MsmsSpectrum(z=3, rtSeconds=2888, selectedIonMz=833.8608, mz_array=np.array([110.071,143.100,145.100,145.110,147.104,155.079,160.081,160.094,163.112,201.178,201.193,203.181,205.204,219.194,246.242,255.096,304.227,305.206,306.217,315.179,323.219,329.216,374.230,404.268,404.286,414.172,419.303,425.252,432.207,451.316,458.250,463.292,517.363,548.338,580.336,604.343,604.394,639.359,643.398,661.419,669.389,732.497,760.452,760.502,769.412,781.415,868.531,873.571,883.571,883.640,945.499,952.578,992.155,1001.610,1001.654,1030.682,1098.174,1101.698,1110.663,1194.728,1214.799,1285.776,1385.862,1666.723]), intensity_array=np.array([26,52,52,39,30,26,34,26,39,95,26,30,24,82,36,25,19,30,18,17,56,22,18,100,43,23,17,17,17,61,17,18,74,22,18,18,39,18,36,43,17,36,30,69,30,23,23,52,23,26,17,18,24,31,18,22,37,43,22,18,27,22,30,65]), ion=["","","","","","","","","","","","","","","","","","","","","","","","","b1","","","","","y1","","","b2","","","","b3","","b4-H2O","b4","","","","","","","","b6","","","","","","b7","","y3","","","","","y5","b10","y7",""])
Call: (+304.21)-VISGVLQLGNIAFK(+304.21)K(+304.21)
Est. probability: 99%
Also possible: none close
Calculated mass: 2498.5716 Da
Share of listed intensity explained: 23%
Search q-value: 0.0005
Organism: Mus musculus
Measured neutral mass: 2498.561 Da
Order not shown by the fragments: V5-L6, G9-N10, I11-A12, F13-K14

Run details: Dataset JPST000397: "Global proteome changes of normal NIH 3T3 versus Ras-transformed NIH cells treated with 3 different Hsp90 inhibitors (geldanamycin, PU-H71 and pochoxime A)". Origin (species): Mus musculus. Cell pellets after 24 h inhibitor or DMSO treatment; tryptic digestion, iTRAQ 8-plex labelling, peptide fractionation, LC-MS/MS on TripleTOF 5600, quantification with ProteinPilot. The sample: material: cultured fibroblast cells; time: 24 h treatment; medium: DMEM with 10% fetal bovine serum; mixed in run: normal NIH-3T3 and Ras-transformed NIH-3T3 cells treated with vehicle (DMSO), geldanamycin, PU-H71 or pochoxime A. The enzyme used for digestion was trypsin. The mass spectrometer was TripleTOF 5600.